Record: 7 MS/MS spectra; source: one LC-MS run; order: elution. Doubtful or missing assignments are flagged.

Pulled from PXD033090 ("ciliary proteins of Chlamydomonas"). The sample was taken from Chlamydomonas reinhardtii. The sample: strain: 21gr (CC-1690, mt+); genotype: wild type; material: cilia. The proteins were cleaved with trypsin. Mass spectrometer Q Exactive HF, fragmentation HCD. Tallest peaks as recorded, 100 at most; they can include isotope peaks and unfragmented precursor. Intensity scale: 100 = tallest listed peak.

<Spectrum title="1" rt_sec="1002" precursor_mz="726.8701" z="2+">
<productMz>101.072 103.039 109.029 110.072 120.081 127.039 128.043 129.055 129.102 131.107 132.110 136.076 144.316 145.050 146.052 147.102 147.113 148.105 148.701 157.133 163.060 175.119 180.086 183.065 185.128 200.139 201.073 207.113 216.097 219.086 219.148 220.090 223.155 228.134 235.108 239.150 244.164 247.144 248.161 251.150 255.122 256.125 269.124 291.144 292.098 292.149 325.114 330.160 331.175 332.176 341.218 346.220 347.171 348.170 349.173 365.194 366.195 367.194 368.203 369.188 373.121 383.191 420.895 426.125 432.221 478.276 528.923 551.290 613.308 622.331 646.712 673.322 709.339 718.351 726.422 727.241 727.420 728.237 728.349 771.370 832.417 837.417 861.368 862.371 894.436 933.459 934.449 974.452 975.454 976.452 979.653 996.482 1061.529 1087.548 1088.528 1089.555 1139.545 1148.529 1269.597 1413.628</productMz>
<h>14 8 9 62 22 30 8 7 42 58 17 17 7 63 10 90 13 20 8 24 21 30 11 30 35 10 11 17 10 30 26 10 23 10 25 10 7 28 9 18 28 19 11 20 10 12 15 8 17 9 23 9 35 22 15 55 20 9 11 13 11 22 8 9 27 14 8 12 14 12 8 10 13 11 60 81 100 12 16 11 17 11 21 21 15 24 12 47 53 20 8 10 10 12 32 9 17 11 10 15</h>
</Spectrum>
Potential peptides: {"LNHIINEADQER as its M+1 isotope": "near certain"}
Peak assignments:
- immonium Q, 101.072
- immonium H, 110.072
- y1, 175.119
- a2, 200.139
- b2, 228.134
- b3, 365.194
- b3 M+1, 366.195
- y3, 432.221
- b4, 478.276
- y7, 861.368
- y7 M+1, 862.371
- y8, 974.452
- y8 M+1, 975.454
- y8 M+2, 976.452
- y9, 1087.548

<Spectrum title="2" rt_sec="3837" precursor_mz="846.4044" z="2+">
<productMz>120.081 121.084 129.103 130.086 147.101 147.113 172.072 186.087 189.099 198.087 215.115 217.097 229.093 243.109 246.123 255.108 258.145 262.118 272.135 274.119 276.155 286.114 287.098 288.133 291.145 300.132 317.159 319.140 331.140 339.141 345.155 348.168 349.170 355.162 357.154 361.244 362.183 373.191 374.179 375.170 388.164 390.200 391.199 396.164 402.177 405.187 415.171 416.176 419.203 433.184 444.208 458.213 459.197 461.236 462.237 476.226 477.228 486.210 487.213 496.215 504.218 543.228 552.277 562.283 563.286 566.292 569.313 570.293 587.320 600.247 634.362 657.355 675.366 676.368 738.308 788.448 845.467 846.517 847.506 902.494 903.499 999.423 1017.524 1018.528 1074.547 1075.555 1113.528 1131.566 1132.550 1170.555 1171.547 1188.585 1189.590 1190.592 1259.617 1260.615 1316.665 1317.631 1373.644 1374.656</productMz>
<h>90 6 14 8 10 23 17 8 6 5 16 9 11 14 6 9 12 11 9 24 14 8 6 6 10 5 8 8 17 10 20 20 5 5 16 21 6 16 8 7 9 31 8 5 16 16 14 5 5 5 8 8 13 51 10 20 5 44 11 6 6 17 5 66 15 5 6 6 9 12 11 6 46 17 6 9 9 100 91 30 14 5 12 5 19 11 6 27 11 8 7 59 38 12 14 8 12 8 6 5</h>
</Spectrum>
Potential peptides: not identified

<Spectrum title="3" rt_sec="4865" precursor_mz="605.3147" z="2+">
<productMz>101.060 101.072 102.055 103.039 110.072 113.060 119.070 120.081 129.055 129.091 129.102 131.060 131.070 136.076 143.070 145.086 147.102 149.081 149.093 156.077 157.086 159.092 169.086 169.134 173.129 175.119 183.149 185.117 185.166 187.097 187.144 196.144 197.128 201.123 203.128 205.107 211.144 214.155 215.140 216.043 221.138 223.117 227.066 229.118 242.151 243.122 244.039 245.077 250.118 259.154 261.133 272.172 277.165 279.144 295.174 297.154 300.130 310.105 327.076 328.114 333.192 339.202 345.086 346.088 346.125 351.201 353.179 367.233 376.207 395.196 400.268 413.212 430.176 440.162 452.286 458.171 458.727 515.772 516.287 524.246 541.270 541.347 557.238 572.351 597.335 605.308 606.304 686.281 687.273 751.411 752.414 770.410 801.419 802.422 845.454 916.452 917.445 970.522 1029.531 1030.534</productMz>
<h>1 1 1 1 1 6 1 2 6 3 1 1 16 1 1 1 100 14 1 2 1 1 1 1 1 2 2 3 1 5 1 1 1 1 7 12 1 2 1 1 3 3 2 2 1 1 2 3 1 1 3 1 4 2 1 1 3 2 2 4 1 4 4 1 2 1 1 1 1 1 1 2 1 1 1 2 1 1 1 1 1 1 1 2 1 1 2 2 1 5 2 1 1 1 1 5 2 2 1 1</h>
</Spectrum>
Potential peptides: {"EDTIPIQISGH": "likely"}
Peak assignments:
- immonium Q, 101.072
- a1, 102.055
- immonium H, 110.072
- y1, 156.077
- b2-H2O, 227.066
- b2, 245.077
- y3, 300.130
- b3-H2O, 328.114
- b3, 346.125
- y7²⁺, 376.207
- y4, 413.212
- y5-NH3, 524.246
- y5, 541.270
- p²⁺, 605.308
- y7, 751.411
- y7 M+1, 752.414

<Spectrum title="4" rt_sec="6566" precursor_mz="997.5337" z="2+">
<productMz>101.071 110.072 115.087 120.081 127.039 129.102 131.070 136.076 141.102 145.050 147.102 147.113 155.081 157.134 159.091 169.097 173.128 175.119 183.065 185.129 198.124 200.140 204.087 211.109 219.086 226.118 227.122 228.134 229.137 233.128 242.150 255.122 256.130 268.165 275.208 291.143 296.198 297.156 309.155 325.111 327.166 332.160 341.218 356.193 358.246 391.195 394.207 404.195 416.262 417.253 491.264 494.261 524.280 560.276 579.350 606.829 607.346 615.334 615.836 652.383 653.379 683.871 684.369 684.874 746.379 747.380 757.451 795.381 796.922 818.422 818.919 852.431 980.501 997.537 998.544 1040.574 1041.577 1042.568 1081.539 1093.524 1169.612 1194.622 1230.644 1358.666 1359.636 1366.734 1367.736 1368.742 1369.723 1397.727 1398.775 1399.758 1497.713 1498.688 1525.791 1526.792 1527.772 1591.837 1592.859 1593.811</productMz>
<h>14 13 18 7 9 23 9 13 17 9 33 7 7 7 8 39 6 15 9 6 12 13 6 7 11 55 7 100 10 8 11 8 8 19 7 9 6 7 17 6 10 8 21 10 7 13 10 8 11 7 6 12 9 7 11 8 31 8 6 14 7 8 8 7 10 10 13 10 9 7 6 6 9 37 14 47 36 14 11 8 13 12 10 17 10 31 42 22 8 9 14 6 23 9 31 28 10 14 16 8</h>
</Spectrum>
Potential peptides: {"INIQPAYLTGAYAIDDKK": "near certain"}
Peak assignments:
- immonium Q, 101.071
- y1-H2O, 129.102
- immonium Y, 136.076
- y1, 147.113
- a2, 200.140
- b2-NH3, 211.109
- b2, 228.134
- b2 M+1, 229.137
- y2, 275.208
- b3, 341.218
- y15-H2O²⁺, 818.422
- y15-H2O²⁺ M+1, 818.919
- y9, 980.501
- p²⁺, 997.537
- y10, 1081.539
- y11, 1194.622
- y14, 1525.791
- y14 M+1, 1526.792

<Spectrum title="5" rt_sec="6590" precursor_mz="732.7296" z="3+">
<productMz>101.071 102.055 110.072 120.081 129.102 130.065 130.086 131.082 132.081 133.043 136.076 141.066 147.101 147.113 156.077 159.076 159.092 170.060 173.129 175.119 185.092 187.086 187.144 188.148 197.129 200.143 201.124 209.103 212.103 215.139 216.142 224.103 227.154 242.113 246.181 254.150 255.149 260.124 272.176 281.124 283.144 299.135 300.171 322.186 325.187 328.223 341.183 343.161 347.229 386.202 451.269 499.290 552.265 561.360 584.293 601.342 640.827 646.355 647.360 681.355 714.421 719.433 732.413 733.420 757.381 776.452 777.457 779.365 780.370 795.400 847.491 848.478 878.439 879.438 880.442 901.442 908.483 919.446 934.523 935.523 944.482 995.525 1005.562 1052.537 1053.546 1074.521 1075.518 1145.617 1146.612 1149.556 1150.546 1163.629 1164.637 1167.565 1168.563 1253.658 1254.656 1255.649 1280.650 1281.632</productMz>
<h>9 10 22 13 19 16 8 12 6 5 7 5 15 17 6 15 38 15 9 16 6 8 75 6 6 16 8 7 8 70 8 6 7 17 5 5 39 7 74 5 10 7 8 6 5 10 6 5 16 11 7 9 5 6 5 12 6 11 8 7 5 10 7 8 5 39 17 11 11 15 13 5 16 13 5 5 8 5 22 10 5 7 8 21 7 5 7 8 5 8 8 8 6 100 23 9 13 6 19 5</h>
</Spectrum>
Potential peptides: {"TLLTTGAC[Carbamidomethyl]TLGTASAGGTTITVK as its M+1 isotope": "near certain"}
Peak assignments:
- y1-H2O, 129.102
- y1-NH3, 130.086
- immonium C(cam), 133.043
- y1, 147.113
- a2, 187.144
- a2 M+1, 188.148
- b2-H2O, 197.129
- b2, 215.139
- b2 M+1, 216.142
- TTG-H2O internal, 242.113
- y2, 246.181
- TTG internal, 260.124
- y5-H2O²⁺, 272.176
- b3, 328.223
- y3, 347.229
- y5, 561.360
- y7, 719.433
- y8, 776.452
- y8 M+1, 777.457
- y9, 847.491
- b9-H2O, 901.442
- y10, 934.523
- y10 M+1, 935.523
- y11, 1005.562
- y13-H2O, 1145.617
- y13-H2O M+1, 1146.612
- y13, 1163.629
- y13 M+1, 1164.637

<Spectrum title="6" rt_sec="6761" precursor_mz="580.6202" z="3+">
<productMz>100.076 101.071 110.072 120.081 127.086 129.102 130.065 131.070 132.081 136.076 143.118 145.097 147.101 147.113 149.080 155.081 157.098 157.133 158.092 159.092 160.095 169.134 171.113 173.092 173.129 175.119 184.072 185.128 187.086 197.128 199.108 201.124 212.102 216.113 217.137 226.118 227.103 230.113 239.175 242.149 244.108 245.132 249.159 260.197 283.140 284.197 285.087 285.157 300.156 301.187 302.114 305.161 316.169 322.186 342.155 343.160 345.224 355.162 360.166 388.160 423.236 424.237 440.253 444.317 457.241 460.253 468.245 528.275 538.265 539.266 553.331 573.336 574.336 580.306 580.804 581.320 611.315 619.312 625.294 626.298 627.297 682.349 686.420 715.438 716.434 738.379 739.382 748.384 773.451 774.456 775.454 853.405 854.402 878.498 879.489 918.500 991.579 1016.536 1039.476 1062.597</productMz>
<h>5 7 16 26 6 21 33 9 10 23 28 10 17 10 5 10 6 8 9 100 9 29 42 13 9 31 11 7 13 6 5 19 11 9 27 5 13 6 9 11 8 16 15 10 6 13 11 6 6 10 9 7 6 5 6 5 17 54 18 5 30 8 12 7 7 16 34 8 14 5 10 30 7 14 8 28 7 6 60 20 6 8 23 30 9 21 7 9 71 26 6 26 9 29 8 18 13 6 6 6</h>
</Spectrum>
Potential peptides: {"ATGVQATAWDISDTFR as its M+1 isotope": "near certain"}
Peak assignments:
- immonium Q, 101.071
- immonium F, 120.081
- a2, 145.097
- b2-H2O, 155.081
- y1-NH3, 158.092
- immonium W, 159.092
- immonium W M+1, 160.095
- b2, 173.092
- y1, 175.119
- b3-H2O, 212.102
- b3, 230.113
- GVQ internal, 285.157
- y2-NH3, 305.161
- y2, 322.186
- y3, 423.236
- y3 M+1, 424.237
- b5, 457.241
- b6, 528.275
- y4, 538.265
- y4 M+1, 539.266
- b7-H2O, 611.315
- y5, 625.294
- y5 M+1, 626.298
- y5 M+2, 627.297
- b8-H2O, 682.349
- y6, 738.379
- y6 M+1, 739.382
- y7, 853.405
- y7 M+1, 854.402
- y8, 1039.476

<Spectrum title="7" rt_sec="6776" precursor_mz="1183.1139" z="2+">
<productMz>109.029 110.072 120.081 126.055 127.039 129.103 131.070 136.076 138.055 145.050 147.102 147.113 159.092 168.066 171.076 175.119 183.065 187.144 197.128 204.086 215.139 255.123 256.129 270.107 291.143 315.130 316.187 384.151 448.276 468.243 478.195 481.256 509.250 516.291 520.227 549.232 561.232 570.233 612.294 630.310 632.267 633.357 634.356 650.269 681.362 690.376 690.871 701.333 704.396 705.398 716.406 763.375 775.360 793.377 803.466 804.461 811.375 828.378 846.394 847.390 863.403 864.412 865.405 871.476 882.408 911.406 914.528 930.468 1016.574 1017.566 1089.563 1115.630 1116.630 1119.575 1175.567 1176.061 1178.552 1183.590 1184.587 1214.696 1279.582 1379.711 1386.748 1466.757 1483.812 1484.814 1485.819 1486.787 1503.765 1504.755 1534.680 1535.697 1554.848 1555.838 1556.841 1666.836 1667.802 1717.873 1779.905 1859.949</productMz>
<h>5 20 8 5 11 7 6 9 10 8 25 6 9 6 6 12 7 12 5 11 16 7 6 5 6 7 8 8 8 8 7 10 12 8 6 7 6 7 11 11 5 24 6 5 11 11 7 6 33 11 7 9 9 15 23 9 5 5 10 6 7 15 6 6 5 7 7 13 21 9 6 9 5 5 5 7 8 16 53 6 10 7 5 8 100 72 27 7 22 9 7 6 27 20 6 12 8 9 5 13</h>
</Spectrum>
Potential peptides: {"TLTSSGTYAPGDVVNVVAGQSTLK": "near certain"}
Peak assignments:
- y1-H2O, 129.103
- immonium Y, 136.076
- y1, 147.113
- a2, 187.144
- b2-H2O, 197.128
- b2, 215.139
- PGD internal, 270.107
- b3, 316.187
- y4, 448.276
- PGDVV internal, 468.243
- b7-H2O, 630.310
- y6, 633.357
- y6 M+1, 634.356
- y7, 704.396
- y7 M+1, 705.398
- b8-H2O, 793.377
- y8, 803.466
- b8, 811.375
- b9-H2O, 864.412
- b9, 882.408
- y10, 1016.574
- y11, 1115.630
- y11 M+1, 1116.630
- y12, 1214.696
- y14, 1386.748
- y15, 1483.812
- y15 M+1, 1484.814
- y15 M+2, 1485.819
- y16, 1554.848
- y16 M+1, 1555.838
- y16 M+2, 1556.841